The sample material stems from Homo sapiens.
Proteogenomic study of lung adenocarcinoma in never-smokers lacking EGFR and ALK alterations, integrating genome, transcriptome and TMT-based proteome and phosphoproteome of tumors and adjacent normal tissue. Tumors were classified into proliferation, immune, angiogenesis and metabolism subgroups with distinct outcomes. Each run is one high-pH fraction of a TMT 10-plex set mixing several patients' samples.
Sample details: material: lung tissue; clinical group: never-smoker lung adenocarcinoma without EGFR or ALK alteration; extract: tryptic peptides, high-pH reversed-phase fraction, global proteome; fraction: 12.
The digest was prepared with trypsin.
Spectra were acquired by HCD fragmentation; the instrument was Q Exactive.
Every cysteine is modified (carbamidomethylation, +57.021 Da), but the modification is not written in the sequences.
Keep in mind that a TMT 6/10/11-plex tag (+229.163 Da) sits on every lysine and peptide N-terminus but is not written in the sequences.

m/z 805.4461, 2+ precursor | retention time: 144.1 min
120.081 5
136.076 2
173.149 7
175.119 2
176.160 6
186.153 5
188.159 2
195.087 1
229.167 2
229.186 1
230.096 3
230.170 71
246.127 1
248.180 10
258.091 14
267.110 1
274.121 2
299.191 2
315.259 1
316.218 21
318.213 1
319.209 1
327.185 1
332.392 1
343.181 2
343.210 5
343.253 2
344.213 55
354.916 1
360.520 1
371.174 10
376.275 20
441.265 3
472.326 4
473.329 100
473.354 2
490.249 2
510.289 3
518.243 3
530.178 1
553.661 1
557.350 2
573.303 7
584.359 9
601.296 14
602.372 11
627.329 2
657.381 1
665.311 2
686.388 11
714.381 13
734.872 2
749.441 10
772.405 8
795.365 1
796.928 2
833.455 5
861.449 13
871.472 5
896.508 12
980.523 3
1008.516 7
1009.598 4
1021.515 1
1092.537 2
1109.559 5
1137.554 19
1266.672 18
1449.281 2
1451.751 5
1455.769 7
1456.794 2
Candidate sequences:
1) NPCIFFEPK: high, 99%
Modifications: only the fixed ones
Calculated mass: 1608.8740 Da
Bond coverage: 8 of 8
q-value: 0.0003
Protein match: 2-oxoisovalerate dehydrogenase subunit beta, mitochondrial (BCKDHB, P21953)
Species: Homo sapiens
Measured neutral mass: 1608.878 Da
Order not shown by the fragments: none
Identified fragments: 376.275 y1, 473.329 y2, 602.372 y3, 749.441 y4, 896.508 y5, 1009.598 y6, 1266.672 y8, 344.213 b1, 441.265 b2, 601.296 b3, 714.381 b4, 861.449 b5, 1008.516 b6, 1137.554 b7, 584.359 y3-H2O, 316.218 a1, 573.303 a3, 686.388 a4, 833.455 a5, 980.523 a6, 1109.559 a7, 796.928 precursor-NH3^2, 230.096 internal PC-CO, 246.127 internal CI-CO, 258.091 internal PC, 274.121 internal CI, 371.174 internal PCI, 518.243 internal PCIF, 665.311 internal PCIFF, 120.081 immonium F, 230.170 whole tag